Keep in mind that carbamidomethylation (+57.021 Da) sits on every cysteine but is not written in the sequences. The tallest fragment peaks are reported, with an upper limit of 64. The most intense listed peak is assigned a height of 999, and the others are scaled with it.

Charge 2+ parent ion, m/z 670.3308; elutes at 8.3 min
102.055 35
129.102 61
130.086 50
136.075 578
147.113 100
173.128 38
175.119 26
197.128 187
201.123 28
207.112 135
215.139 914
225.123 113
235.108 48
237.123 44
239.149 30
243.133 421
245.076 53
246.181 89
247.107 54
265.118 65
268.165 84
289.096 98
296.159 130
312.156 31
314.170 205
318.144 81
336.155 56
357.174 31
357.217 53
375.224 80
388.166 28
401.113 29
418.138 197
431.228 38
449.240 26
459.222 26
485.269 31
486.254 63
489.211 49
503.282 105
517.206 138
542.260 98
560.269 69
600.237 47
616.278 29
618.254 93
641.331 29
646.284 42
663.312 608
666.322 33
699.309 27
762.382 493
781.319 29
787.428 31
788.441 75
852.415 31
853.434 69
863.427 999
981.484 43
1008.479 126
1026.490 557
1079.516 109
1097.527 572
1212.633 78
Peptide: ELAYTVCQEVK (confidence 0.99)
Chemical formula: C58H94N14O20S
Intensity explained: 86%
Bond coverage: 9 of 10
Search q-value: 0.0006
Neutral mass: 1338.647 Da
Residues the ladder does not order: E1-L2
Annotation: 147.11 -> y(1), 246.18 -> y(2), 375.22 -> y(3), 503.28 -> y(4), 663.31 -> y(5), 762.38 -> y(6), 863.43 -> y(7), 1026.49 -> y(8), 1097.53 -> y(9), 243.13 -> b(2), 314.17 -> b(3), 129.10 -> y(1)-H2O, 130.09 -> y(1)-NH3, 485.27 -> y(4)-H2O, 486.25 -> y(4)-NH3, 646.28 -> y(5)-NH3, 1008.48 -> y(8)-H2O, 1079.52 -> y(9)-H2O, 225.12 -> b(2)-H2O, 296.16 -> b(3)-H2O, 459.22 -> b(4)-H2O, 560.27 -> b(5)-H2O, 102.06 -> a(1), 215.14 -> a(2), 173.13 -> internal TV-CO, 201.12 -> internal TV, 207.11 -> internal AY-CO, 235.11 -> internal AY, 237.12 -> internal YT-CO, 247.11 -> internal YT-H2O, 265.12 -> internal YT, 289.10 -> internal CQ, 318.14 -> internal AYT-H2O, 336.16 -> internal AYT, 357.17 -> internal QEV, 388.17 -> internal VCQ, 418.14 -> internal CQE, 449.24 -> internal LAYT, 489.21 -> internal TVCQ, 517.21 -> internal VCQE, 136.08 -> immonium Y

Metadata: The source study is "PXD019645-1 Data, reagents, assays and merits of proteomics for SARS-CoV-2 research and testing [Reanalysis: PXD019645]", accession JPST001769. Digest: trypsin. The instrument in this experiment was Orbitrap Fusion Lumos.